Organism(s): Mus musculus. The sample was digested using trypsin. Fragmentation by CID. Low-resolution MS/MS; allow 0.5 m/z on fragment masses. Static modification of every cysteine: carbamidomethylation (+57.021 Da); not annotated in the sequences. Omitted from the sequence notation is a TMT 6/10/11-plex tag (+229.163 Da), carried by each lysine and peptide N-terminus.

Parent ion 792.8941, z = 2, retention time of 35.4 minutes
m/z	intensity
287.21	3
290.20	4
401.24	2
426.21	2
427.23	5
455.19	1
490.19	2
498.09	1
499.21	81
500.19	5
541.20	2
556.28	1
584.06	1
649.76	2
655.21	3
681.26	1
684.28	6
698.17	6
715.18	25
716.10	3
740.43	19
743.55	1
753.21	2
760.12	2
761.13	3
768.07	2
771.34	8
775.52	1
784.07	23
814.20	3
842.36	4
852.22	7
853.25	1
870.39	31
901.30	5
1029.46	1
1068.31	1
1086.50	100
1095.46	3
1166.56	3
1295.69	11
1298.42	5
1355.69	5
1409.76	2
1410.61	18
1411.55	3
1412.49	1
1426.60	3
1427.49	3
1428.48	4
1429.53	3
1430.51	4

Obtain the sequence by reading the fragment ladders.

The neutral mass of the precursor (m/z 792.8941, 2+) is 1583.774 Da.

y ladder as read from the C-terminus, with water plus a proton (19.018) as the base:
y2 290.20: +271.18 = possibly D + R (order not shown)
y4 490.19: +199.99 = possibly A + E, or L/I + S, or T + V (order not shown)
y6 715.18: +224.99 = possibly P + Q (order not shown)
y 901.30: +186.12 = possibly W, or A + D, or E + G, or S + V (order not shown)
y 1086.50: +185.20 = possibly A + N, or G + Q (order not shown)
y 1298.42: +211.92 = possibly D + P, or L/I + V (order not shown)
Spacing between the final y ion and MH+: 286.36 = G with the terminal +229.16

The b ions, taken from the N-terminus, build up from a proton (1.007):
b1 287.21: +286.20 = G with the terminal +229.16
b3 499.21: +212.00 = possibly D + P, or L/I + V (order not shown)
b4 556.28: +57.07 = G
b5 684.28: +128.00 = Q
b6 771.34: +87.06 = S
b7 870.39: +99.05 = V
b9 1095.46: +225.07 = possibly P + Q (order not shown)
b10 1166.56: +71.10 = A
b11 1295.69: +129.13 = E
b12 1410.61: +114.92 = D
Delta (MH+ - H2O - last b): 156.16 = R

These singly charged ions give only part of the sequence: G(212.00 Da)GQSV(225.07 Da)AEDR.

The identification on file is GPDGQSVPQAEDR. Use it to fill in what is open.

The gap of 212.00 is PD, calculated 212.080.
The gap of 225.07 is PQ, calculated 225.111.
Peptide mass: 1583.774 Da (calculated).

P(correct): 99%
Interpreted peaks: 287.21 [b1], 290.20 [y2], 490.19 [y4], 499.21 [b3], 500.19 [b3 iso1], 556.28 [b4], 684.28 [b5], 698.17 [y6-NH3], 715.18 [y6], 716.10 [y6 iso1], 771.34 [b6], 784.07 [prec-H2O²⁺], 842.36 [a7], 870.39 [b7], 901.30 [y8], 1086.50 [y10], 1095.46 [b9], 1166.56 [b10], 1295.69 [b11], 1298.42 [y12], 1410.61 [b12], 1411.55 [b12 iso1]